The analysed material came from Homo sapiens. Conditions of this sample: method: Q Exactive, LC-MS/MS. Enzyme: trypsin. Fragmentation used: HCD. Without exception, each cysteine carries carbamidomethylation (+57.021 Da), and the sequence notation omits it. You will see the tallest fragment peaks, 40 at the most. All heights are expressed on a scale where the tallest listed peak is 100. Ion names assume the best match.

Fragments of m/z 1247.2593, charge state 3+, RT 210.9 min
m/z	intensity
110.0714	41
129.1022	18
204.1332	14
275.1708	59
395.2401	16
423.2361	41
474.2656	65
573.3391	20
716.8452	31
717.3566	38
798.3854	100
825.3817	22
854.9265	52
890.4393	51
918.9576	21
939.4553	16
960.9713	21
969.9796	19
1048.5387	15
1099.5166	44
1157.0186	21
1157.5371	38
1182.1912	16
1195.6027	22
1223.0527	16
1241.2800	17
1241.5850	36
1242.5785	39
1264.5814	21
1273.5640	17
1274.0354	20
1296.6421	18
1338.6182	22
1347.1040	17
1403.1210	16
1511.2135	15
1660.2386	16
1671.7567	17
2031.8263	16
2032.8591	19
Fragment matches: 798.3854 is b15++, 474.2656 is y5, 275.1708 is y3, 854.9265 is b16++, 890.4393 is b17++, 1099.5166 is b21++, 110.0714 is imm. H, 423.2361 is b4, 1241.5850 is precursor-NH3+++, 716.8452 is b14++, 1195.6027 is y11, 825.3817 is b7, 1157.0186 is b22++, 918.9576 is b18++, 573.3391 is y6, 1296.6421 is y12, 129.1022 is y1-H2O, 1671.7567 is y15, 395.2401 is a4, 1660.2386 is b31-H2O++, 1223.0527 is y22++, 1048.5387 is y10, 204.1332 is y2
Best hit: VVSHCLELGAASAHYIAGTMEDMTFAEQFVAQAGK (99%)
Modified residues: only the fixed ones
Elemental formula: C163H251N43O52S3
Calculated mass: 3738.7480 Da
Mass error: +2.1 ppm
Cleavages seen: 18 of 34
Observed mass: 3738.756 Da